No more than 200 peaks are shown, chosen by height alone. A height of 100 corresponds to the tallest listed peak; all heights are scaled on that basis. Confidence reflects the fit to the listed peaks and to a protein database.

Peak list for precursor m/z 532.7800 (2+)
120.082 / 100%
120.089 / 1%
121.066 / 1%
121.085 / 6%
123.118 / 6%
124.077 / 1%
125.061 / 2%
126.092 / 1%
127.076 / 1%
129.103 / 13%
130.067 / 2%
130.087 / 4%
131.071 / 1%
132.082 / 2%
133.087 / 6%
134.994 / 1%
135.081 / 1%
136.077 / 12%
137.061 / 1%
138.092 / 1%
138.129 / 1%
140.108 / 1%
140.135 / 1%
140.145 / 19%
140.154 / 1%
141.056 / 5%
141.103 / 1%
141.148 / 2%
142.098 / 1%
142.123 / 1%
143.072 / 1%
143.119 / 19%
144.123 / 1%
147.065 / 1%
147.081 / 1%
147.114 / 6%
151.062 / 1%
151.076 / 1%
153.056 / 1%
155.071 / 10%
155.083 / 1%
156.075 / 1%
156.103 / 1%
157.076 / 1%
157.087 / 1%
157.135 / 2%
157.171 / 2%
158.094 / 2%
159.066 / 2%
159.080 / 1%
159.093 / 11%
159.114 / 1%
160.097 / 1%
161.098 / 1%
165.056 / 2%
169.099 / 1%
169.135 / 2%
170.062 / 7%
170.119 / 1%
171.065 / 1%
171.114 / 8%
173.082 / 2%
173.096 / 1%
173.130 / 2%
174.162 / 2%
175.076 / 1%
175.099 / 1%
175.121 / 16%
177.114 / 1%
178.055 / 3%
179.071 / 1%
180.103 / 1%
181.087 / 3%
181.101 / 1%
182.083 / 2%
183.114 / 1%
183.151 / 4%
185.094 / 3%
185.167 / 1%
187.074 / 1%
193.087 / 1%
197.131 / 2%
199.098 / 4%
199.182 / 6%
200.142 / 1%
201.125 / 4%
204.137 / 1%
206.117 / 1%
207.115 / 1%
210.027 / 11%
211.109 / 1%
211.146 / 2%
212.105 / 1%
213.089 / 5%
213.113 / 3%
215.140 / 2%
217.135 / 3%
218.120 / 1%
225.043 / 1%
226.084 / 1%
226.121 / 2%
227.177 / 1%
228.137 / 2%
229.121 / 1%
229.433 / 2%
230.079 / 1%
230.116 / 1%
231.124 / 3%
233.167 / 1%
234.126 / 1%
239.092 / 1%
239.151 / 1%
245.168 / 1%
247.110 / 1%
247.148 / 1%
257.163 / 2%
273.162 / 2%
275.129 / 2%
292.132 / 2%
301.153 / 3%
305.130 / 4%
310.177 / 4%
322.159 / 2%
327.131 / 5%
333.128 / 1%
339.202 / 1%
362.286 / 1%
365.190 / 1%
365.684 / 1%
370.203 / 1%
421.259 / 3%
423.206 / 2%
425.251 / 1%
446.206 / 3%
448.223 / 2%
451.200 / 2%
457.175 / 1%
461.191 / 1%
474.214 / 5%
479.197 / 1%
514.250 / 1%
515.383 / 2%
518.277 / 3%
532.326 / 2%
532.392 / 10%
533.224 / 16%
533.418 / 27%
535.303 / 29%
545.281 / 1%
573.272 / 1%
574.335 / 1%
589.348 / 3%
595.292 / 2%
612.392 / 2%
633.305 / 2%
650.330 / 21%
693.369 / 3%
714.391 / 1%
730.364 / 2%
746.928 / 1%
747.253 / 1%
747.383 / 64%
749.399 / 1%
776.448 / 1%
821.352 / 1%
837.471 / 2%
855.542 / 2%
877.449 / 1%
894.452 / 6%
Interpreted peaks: immonium F (120.082), immonium F M+1 (121.085), a2 (143.119), a2 M+1 (144.123), y1-NH3 (158.094), b2 (171.114), y1 (175.121), internal PD-CO (185.094), internal PD (213.089), internal DN (230.079), internal FV (247.148), y2-NH3 (257.163), internal PDN (327.131), y6-H2O(2+) (365.190), y6-NH3(2+) (365.684), y3 (421.259), y4-NH3 (518.277), y4 (535.303), internal PDNFV (573.272), y5-NH3 (633.305), y5 (650.330), y6 (747.383), y7 (894.452)
Proposed peptides:
1) GLFPDNFVR | 99%
Modified residues: none | Elemental formula: C50H73N13O13 | Precursor error: +0.3 ppm | Bonds covered: 6 of 8 | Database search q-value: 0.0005 | Protein match: SH3 domain-containing kinase-binding protein 1 (SH3KBP1, Q96B97) | Location: 46-54 | Precursor neutral mass: 1063.545 Da | Order not fixed by the main ion series: G1-L2, F7-V8

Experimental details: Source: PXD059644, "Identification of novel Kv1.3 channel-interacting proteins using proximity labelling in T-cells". The sample comes from Homo sapiens. The sample: strain: Jurkat clone E6-1; material: cells; medium: RPMI-1640 with 10% FBS. Protease: trypsin. The peptides were measured on Q Exactive. These are deconvoluted peaks, so an ion of higher charge, the precursor included, can appear at its 1+ m/z.